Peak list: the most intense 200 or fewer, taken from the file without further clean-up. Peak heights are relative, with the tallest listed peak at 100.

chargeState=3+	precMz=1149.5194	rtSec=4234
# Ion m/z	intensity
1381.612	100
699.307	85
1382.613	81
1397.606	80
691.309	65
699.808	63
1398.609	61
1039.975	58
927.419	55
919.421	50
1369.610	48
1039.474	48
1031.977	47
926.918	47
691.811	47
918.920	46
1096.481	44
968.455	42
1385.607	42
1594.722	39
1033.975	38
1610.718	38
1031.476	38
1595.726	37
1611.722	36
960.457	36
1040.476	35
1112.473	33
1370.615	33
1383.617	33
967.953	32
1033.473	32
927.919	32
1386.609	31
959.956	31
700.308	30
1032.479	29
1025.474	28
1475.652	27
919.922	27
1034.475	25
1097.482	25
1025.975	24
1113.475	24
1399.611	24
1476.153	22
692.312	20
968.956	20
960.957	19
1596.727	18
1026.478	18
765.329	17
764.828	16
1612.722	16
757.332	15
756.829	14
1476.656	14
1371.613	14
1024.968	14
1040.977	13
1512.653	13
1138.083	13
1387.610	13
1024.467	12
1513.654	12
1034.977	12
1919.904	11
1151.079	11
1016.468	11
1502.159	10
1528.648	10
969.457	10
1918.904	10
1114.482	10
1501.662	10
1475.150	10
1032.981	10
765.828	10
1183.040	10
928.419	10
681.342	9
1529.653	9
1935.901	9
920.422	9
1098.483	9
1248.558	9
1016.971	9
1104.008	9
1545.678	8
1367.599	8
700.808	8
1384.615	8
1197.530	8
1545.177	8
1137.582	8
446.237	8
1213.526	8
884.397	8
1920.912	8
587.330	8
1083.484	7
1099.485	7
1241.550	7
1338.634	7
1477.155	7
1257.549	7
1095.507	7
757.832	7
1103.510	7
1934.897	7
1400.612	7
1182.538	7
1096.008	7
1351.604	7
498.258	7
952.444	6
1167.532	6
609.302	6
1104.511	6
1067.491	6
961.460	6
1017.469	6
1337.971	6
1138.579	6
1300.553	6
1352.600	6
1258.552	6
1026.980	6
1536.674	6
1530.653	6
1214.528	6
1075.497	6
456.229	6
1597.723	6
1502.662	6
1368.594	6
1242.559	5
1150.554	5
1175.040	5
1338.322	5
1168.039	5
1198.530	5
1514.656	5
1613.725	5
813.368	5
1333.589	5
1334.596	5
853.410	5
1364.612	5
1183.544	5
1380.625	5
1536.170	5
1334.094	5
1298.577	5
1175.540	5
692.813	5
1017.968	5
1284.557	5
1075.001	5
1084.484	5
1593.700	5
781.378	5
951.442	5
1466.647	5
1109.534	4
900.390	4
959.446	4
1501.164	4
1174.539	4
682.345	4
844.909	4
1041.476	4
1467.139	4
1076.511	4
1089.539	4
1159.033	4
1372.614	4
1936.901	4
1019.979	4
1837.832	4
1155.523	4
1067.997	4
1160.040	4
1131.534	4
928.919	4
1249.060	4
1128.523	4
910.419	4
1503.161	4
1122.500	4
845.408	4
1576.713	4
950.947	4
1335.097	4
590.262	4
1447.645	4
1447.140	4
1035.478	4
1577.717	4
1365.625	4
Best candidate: TEPGIGPEGNMGTGAPQPNLMPSTPDSGM[Oxidation]YSPSR
ID confidence: medium, 65%
Also possible: TEPGIGPEGNMGTGAPQPNLM[Oxidation]PSTPDSGMYSPSR (very low, 35%)
Localization is not certain.
Source protein: AT-rich interactive domain-containing protein 1A (Arid1a, A2BH40); Position in protein: 1291-1324; Organism: Mus musculus; Precursor neutral mass: 3445.536 Da
Ion assignments (best match): 446.237 [y4]; 456.229 [internal PNLM]; 498.258 [b5]; 609.302 [y5]; 681.342 [internal PQPNLM]; 682.345 [internal PQPNLM M+1]; 699.307 [y13++]; 699.808 [y13++ M+1]; 700.308 [y13++ M+2]; 700.808 [y13++ M+3]; 764.828 [y14++]; 765.329 [y14++ M+1]; 765.828 [y14++ M+2]; 781.378 [b8]; 900.390 [y8]; 926.918 [y17++]; 927.419 [y17++ M+1]; 927.919 [y17++ M+2]; 928.419 [y17++ M+3]; 952.444 [b10]; 1039.474 [y19++]; 1039.975 [y19++ M+1]; 1040.476 [y31+++]; 1075.001 [y20++]; 1075.497 [y20++ M+1]; 1083.484 [b11]; 1084.484 [b11 M+1]; 1103.510 [y21++]; 1104.008 [y21++ M+1]; 1104.511 [y21++ M+2]; 1112.473 [y10]; 1113.475 [y10 M+1]; 1114.482 [y10 M+2]; 1122.500 [b12-H2O]; 1182.538 [y23++]; 1183.040 [y23++ M+1]; 1183.544 [y23++ M+2]; 1213.526 [y11]; 1214.528 [y11 M+1]; 1241.550 [b13]; 1242.559 [b13 M+1]; 1298.577 [b14]; 1300.553 [y12]; 1333.589 [y26++]; 1334.094 [y26++ M+1]; 1334.596 [y26++ M+2]; 1335.097 [y26++ M+3]; 1351.604 [b15-H2O]; 1352.600 [b15-H2O M+1]; 1369.610 [b15]; 1370.615 [b15 M+1]; 1371.613 [b15 M+2]; 1372.614 [b15 M+3]; 1397.606 [y13]; 1398.609 [y13 M+1]; 1399.611 [y13 M+2]; 1400.612 [y13 M+3]; 1475.150 [y29++]; 1475.652 [y29++ M+1]; 1476.153 [y29++ M+2]; 1476.656 [y29++ M+3]; 1528.648 [y14]; 1529.653 [y14 M+1]; 1530.653 [y14 M+2]; 1576.713 [b17-H2O]; 1577.717 [b17-H2O M+1]; 1594.722 [b17]; 1595.726 [b17 M+1]; 1596.727 [b17 M+2]; 1597.723 [b17 M+3]; 1918.904 [b20]; 1919.904 [b20 M+1]; 1920.912 [b20 M+2]

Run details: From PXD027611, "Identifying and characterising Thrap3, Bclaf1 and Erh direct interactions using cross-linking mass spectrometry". Biological source: Mus musculus. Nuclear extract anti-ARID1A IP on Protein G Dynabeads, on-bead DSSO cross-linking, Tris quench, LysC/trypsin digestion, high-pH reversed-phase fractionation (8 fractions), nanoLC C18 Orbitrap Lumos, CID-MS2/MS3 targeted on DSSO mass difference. Experimental condition: strain: mouse embryonic stem cells; material: nuclear extract; treatment: DSSO cross-linking; extract: anti-ARID1A immunoprecipitation, high-pH reversed-phase fractionated. Cleavage enzyme: trypsin. These are CID spectra acquired on Orbitrap Fusion Lumos.